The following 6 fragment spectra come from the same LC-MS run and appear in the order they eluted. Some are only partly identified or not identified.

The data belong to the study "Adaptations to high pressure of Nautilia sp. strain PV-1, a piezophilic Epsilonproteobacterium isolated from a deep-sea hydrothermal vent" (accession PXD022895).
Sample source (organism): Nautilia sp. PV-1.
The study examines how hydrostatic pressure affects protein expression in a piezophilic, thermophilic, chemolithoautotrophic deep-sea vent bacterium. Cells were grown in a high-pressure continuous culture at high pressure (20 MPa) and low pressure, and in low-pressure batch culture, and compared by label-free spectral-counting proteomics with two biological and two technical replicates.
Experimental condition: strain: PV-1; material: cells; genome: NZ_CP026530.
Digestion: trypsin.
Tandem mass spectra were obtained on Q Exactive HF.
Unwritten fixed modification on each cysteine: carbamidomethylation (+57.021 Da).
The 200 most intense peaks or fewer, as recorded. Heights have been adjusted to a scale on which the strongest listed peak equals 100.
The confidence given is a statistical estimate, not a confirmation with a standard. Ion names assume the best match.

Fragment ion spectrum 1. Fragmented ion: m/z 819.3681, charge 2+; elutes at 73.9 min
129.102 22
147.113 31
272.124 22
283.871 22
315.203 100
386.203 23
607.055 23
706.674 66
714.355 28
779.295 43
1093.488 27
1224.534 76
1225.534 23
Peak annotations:
129.102  y1-18
147.113  y1
272.124  internal N[+0.9840]GV
315.203  y3
714.355  y6
1093.488  y9
1224.534  y10
1225.534  y10 13C
Interpretation: AAN[+0.9840]GVMYTDHFDPAK
How sure: 90%
Other possibilities: none found
Formula: C72H104N18O24S
Bonds covered: 5 of 14
Observed mass: 1636.722 Da

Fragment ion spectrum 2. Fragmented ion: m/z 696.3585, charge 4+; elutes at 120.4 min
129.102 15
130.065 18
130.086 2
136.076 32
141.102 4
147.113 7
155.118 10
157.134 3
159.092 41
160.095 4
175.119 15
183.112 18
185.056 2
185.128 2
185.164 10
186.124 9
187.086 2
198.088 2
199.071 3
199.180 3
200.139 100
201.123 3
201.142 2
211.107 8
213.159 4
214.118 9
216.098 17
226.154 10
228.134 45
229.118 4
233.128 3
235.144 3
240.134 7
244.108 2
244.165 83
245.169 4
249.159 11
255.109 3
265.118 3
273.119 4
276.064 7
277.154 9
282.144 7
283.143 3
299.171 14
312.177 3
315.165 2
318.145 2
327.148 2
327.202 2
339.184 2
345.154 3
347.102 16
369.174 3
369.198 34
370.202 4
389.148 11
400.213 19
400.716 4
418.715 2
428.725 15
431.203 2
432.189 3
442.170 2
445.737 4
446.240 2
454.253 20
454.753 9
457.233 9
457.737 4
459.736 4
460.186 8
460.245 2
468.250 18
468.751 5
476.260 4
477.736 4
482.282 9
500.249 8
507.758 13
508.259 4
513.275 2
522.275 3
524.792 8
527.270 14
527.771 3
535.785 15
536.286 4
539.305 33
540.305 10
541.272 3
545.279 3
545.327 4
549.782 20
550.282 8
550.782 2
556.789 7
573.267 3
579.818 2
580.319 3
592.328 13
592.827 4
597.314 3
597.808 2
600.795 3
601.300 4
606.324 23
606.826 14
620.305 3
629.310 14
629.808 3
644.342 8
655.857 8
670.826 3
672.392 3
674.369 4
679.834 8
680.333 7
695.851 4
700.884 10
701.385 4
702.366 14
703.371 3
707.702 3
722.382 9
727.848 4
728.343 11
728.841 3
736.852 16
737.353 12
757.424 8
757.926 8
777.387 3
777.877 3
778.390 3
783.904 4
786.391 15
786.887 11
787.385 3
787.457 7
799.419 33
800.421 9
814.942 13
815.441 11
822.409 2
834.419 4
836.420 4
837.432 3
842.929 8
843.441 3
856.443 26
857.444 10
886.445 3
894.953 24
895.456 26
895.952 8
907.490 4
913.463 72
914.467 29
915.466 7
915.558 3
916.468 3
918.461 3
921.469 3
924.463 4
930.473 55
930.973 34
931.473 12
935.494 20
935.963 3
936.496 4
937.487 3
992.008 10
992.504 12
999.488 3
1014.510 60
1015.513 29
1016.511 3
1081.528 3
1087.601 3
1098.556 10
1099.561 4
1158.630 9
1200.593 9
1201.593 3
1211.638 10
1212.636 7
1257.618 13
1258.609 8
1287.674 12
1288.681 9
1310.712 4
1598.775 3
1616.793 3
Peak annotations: none
Interpretation: unknown
Observed mass: 2781.405 Da

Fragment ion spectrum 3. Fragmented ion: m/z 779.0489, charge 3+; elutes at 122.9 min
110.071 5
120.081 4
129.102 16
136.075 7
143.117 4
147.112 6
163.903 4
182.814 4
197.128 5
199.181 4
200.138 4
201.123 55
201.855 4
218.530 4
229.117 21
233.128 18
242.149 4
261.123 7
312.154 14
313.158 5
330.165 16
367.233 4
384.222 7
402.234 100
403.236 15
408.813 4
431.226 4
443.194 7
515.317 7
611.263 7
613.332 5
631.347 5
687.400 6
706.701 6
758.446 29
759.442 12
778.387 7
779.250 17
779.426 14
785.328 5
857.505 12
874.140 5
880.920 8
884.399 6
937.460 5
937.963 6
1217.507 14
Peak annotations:
110.071  H immonium
129.102  y1-18
136.075  Y immonium
147.112  y1
201.123  a2
229.117  b2
261.123  internal IM[+15.9949]
312.154  b3-18
313.158  b3-18 13C
330.165  b3
384.222  y4-18
402.234  y4
403.236  y4 13C
431.226  internal PYVA
443.194  b4-18
515.317  y5
687.400  y7
857.505  y9
880.920  y17^2
937.460  y18^2
937.963  y18^2 13C
1217.507  b11
Interpretation: DLTMIM[+15.9949]AAHGCPYVATAIPGTK isolated at M+1
How sure: 98%
Other possibilities: none found
Formula: C101H164N26O31S3
Bonds covered: 10 of 21
Observed mass: 2334.125 Da (M+1 peak)

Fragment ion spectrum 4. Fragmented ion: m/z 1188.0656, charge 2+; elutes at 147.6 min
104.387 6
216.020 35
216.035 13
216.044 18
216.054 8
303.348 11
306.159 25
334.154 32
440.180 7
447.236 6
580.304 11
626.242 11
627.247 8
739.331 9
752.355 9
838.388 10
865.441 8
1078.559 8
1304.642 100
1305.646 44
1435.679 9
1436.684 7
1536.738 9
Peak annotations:
306.159  a2
334.154  b2
447.236  b3
580.304  y4
752.355  y6
838.388  b6
865.441  y7
1078.559  y9
1304.642  y11
1305.646  y11 13C
1435.679  y12
1436.684  y12 13C
1536.738  y13
Interpretation: WFINYNTMPENVLGDYELR isolated at M+1
How sure: 99%
Other possibilities: none found
Formula: C109H156N26O32S
Bonds covered: 9 of 18
Observed mass: 2374.117 Da (M+1 peak)

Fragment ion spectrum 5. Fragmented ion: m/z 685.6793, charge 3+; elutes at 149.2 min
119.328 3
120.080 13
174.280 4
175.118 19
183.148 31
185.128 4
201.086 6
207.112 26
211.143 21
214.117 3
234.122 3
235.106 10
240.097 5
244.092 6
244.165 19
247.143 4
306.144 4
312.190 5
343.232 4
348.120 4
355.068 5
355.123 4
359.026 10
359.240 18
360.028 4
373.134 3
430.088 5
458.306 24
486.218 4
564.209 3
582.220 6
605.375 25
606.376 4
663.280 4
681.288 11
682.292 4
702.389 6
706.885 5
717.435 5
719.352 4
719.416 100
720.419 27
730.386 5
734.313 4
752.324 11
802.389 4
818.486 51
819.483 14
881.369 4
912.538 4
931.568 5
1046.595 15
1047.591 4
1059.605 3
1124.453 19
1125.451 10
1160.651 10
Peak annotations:
120.080  F immonium
175.118  y1
185.128  internal AL
201.086  internal AE
207.112  a2
214.117  internal VN
235.106  b2
244.092  internal QN[+0.9840]
247.143  internal FV
306.144  b3
348.120  internal AEM[+15.9949]
355.123  internal EQN[+0.9840]-18
359.240  y3
373.134  internal EQN[+0.9840]
458.306  y4
486.218  internal EQN[+0.9840]L
564.209  b5-18
582.220  b5
605.375  y5
606.376  y5 13C
663.280  b6-18
681.288  b6
682.292  b6 13C
702.389  y6-17
719.416  y6
720.419  y6 13C
734.313  b7-18
752.324  b7
818.486  y7
819.483  y7 13C
881.369  b8
931.568  y8
1046.595  y9
1047.591  y9 13C
1124.453  b10
1125.451  b10 13C
Interpretation: SFAEM[+15.9949]VAEQN[+0.9840]LVNFVALR
How sure: 90%
Other possibilities: none found
Formula: C91H143N23O29S
Bonds covered: 14 of 17
Observed mass: 2054.016 Da

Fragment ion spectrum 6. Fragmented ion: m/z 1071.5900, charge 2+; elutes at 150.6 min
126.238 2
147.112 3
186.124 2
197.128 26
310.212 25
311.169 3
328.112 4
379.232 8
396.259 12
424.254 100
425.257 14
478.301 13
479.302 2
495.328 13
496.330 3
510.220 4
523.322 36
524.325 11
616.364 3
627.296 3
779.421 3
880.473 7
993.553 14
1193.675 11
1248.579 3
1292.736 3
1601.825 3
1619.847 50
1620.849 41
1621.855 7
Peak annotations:
147.112  y1
197.128  b2
310.212  b3
311.169  internal NVP
328.112  internal PDD
396.259  a4
424.254  b4
425.257  b4 13C
495.328  a5
496.330  a5 13C
523.322  b5
524.325  b5 13C
616.364  y5
627.296  internal PDDVTV
779.421  y6
880.473  y7
993.553  y8
1193.675  y10
1292.736  y11
1601.825  y14-18
1619.847  y14
1620.849  y14 13C
1621.855  y14 13C2
Interpretation: [+26.0157]-LGLNVPDDVTVLTYQDIIK
How sure: 90%
Other possibilities: none found
Bonds covered: 11 of 18
Observed mass: 2141.165 Da